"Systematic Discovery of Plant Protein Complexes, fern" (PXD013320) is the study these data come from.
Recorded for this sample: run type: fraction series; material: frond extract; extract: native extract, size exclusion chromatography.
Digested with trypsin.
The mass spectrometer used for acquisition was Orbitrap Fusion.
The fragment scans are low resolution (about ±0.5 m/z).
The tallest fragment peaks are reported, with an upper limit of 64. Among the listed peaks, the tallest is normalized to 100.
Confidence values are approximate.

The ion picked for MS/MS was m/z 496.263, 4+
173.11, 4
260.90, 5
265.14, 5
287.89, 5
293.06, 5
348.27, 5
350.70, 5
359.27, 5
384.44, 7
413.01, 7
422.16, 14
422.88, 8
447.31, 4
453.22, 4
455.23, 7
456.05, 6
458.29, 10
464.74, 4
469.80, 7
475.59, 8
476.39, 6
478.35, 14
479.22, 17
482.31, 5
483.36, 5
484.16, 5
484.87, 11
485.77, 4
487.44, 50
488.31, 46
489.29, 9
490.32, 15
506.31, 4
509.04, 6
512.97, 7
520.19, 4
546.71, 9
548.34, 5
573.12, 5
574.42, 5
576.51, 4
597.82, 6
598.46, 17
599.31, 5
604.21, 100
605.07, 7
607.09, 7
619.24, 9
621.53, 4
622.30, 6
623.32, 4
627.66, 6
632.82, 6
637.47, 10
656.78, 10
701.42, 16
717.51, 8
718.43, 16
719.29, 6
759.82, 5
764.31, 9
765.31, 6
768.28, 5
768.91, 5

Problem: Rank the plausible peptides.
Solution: TADGGEGGKHQLIVATVSGGK, probability 0.99

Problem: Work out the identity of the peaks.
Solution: 348.27: y4; 548.34: y6; 619.24: y7; 718.43: y8; 484.87: y15^3; 546.71: y17^3; 604.21: y19^3; 173.11: b2; 701.42: y8-NH3; 479.22: b15^3 or y15-NH3^3; 719.29: y8 M+1

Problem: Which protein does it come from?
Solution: 23 kDa subunit of oxygen evolving system of photosystem II (KP509_04G078400, A0A8T2UUK2), residues 220 to 240.

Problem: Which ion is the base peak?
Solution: That peak, m/z 604.21, is y19^3: the last 19 residues (DGGEGGKHQLIVATVSGGK), charge 3+.